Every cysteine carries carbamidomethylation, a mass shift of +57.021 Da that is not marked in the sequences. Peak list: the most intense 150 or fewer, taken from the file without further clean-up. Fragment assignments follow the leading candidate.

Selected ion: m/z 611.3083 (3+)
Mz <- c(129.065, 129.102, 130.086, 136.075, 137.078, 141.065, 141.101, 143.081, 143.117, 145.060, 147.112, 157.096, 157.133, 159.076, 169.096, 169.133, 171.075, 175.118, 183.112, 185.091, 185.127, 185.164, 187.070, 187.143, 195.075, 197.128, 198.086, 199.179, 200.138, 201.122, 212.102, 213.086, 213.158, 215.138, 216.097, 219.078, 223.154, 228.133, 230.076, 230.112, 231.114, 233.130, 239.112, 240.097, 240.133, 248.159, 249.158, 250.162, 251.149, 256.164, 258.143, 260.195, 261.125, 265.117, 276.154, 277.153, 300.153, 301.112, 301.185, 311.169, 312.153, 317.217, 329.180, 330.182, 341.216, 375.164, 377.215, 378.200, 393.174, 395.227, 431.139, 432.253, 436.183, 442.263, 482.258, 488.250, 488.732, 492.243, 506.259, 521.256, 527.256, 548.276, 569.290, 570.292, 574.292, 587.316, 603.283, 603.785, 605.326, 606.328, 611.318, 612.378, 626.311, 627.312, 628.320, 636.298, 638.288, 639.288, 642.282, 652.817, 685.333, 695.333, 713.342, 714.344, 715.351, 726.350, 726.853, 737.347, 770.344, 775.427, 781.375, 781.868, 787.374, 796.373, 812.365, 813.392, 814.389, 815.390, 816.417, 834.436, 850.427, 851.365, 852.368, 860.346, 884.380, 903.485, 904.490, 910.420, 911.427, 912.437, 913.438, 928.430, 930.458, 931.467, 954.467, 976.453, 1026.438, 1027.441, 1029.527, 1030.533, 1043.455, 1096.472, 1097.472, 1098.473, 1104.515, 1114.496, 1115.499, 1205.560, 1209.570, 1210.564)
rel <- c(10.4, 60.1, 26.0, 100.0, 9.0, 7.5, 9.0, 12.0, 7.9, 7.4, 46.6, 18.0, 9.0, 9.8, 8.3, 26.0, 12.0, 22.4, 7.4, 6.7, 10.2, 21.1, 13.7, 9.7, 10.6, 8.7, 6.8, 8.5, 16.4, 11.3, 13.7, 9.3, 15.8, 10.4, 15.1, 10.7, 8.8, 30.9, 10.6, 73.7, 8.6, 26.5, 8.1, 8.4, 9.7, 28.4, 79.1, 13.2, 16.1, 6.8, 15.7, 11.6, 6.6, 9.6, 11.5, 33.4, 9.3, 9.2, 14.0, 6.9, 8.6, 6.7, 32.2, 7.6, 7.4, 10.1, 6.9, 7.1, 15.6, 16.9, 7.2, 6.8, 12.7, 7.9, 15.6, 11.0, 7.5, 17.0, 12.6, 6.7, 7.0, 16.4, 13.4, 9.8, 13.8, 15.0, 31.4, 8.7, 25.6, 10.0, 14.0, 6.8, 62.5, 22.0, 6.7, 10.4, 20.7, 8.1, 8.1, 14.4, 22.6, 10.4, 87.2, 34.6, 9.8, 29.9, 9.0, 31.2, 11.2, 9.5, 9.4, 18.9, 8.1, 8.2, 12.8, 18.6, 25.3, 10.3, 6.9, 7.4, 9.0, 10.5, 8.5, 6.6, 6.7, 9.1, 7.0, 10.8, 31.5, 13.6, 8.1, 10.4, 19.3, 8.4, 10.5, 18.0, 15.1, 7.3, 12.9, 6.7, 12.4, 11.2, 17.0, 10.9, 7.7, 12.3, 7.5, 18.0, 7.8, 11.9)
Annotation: 147.112 y1, 248.159 y2, 395.227 y3, 482.258 y4, 569.290 y5, 626.311 y6, 713.342 y7, 814.389 y8, 928.430 y9, 1043.455 y10, 1114.496 y11, 277.153 b2, 378.200 b3, 506.259 b4, 605.326 b5, 129.102 y1-18, 130.086 y1-17, 377.215 y3-18, 695.333 y7-18, 796.373 y8-18, 910.420 y9-18, 1026.438 y10-17, 1097.472 y11-17, 1209.570 y12-18, 488.250 b4-18, 587.316 b5-18, 249.158 a2, 300.153 internal LAD, 301.112 internal ADN, 311.169 internal TQV-18, 329.180 internal TQV, 341.216 internal QVL, 375.164 internal YTQ-18, 393.174 internal YTQ, 442.263 internal TQVL, 492.243 internal YTQV, 136.075 imm. Y, 137.078 imm. Y iso1, 250.162 a2 iso1, 330.182 internal TQV iso1, 570.292 y5 iso1, 606.328 b5 iso1, 627.312 y6 iso1, 628.320 y6 iso2, 714.344 y7 iso1, 715.351 y7 iso2, 815.390 y8 iso1, 1027.441 y10-17 iso1, 1098.473 y11-17 iso1, 1115.499 y11 iso1
Match: IYTQVLADNTSGSSFTK (99%)
Mods: none
Molecular formula: C80H126N20O29
Error: +1.7 ppm
Matched intensity: 45%
Backbone bonds with an ion: 15 of 16
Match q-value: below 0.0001

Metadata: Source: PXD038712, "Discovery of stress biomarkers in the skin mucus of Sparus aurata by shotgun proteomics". The sample under study is from Sparus aurata. Digestion was done with trypsin. Acquired on Q Exactive.